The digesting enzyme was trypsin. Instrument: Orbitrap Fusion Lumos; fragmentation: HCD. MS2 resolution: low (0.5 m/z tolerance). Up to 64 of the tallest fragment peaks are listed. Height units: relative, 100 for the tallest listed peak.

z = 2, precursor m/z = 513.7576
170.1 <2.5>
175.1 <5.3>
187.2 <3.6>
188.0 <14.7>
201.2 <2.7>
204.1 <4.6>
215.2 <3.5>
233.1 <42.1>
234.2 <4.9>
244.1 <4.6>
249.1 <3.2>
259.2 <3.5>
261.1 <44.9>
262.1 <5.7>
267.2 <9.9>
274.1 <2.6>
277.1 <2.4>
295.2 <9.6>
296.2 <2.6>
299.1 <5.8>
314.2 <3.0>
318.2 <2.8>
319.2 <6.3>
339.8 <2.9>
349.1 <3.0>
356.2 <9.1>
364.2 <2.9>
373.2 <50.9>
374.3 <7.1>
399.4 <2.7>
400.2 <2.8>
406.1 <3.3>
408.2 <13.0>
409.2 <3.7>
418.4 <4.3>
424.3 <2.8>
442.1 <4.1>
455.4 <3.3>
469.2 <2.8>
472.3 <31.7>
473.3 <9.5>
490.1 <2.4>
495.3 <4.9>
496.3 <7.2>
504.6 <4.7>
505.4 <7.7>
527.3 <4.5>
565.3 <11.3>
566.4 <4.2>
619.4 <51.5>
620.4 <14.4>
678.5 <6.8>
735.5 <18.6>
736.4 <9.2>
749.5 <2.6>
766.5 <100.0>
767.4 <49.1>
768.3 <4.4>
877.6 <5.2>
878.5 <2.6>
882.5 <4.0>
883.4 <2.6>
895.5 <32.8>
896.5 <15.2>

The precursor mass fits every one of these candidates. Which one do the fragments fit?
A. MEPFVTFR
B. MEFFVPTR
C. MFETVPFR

It is B, MEFFVPTR.

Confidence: 99%
Assigned peaks:
175.1 → y1
373.2 → y3
472.3 → y4
619.4 → y5
766.5 → y6
895.5 → y7
261.1 → b2
408.2 → b3
259.2 → y2-NH3
356.2 → y3-NH3
455.4 → y4-NH3
749.5 → y6-NH3
877.6 → y7-H2O
233.1 → a2
527.3 → a4
374.3 → y3 M+1
409.2 → b3 M+1
473.3 → y4 M+1
620.4 → y5 M+1
767.4 → y6 M+1
896.5 → y7 M+1